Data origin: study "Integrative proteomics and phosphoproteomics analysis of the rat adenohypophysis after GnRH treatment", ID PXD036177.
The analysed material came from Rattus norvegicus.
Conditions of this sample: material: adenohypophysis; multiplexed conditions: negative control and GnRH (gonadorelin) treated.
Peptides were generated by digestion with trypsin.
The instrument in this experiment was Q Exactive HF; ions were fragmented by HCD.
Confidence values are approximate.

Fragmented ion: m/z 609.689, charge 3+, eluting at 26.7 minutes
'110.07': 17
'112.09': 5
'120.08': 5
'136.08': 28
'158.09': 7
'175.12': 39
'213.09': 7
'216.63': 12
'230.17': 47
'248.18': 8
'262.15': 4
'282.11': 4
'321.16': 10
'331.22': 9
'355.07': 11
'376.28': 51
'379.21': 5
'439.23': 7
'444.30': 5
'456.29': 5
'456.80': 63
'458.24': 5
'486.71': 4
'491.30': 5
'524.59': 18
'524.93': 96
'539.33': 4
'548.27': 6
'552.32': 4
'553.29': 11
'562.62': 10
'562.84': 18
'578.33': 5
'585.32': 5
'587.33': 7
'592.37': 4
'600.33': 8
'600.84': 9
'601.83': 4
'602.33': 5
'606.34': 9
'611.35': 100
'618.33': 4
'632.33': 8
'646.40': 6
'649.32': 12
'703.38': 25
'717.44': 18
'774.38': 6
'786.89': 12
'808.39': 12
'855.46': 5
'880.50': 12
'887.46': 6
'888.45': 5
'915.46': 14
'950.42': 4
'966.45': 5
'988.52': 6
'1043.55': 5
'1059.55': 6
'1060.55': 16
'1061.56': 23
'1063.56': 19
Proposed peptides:
* [+229.1629]-LK[+229.1629]PDPDPDDK[+229.1629] (confidence 0.98)
Chemical formula: C73[13C]12H138N15[15N]3O25 | Cleavages seen: 5 of 9 | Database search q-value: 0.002 | Neutral mass: 1826.045 Da | Order not fixed by the main ion series: L1-D4, P5-D6
Marked peaks:
'110.07': 17 unknown
'112.09': 5 unknown
'120.08': 5 unknown
'136.08': 28 unknown
'158.09': 7 unknown
'175.12': 39 unknown
'213.09': 7 unknown
'216.63': 12 unknown
'230.17': 47 cleaved tag
'248.18': 8 unknown
'262.15': 4 unknown
'282.11': 4 unknown
'321.16': 10 unknown
'331.22': 9 unknown
'355.07': 11 unknown
'376.28': 51 y(1)
'379.21': 5 unknown
'439.23': 7 unknown
'444.30': 5 unknown
'456.29': 5 unknown
'456.80': 63 b(4)²⁺
'458.24': 5 unknown
'486.71': 4 unknown
'491.30': 5 y(2)
'524.59': 18 unknown
'524.93': 96 unknown
'539.33': 4 unknown
'548.27': 6 unknown
'552.32': 4 unknown
'553.29': 11 unknown
'562.62': 10 unknown
'562.84': 18 b(6)²⁺
'578.33': 5 unknown
'585.32': 5 unknown
'587.33': 7 unknown
'592.37': 4 unknown
'600.33': 8 unknown
'600.84': 9 unknown
'601.83': 4 unknown
'602.33': 5 unknown
'606.34': 9 y(3)
'611.35': 100 unknown
'618.33': 4 unknown
'632.33': 8 unknown
'646.40': 6 unknown
'649.32': 12 unknown
'703.38': 25 y(4)
'717.44': 18 unknown
'774.38': 6 unknown
'786.89': 12 unknown
'808.39': 12 unknown
'855.46': 5 unknown
'880.50': 12 unknown
'887.46': 6 unknown
'888.45': 5 unknown
'915.46': 14 y(6)
'950.42': 4 unknown
'966.45': 5 unknown
'988.52': 6 unknown
'1043.55': 5 unknown
'1059.55': 6 unknown
'1060.55': 16 unknown
'1061.56': 23 unknown
'1063.56': 19 unknown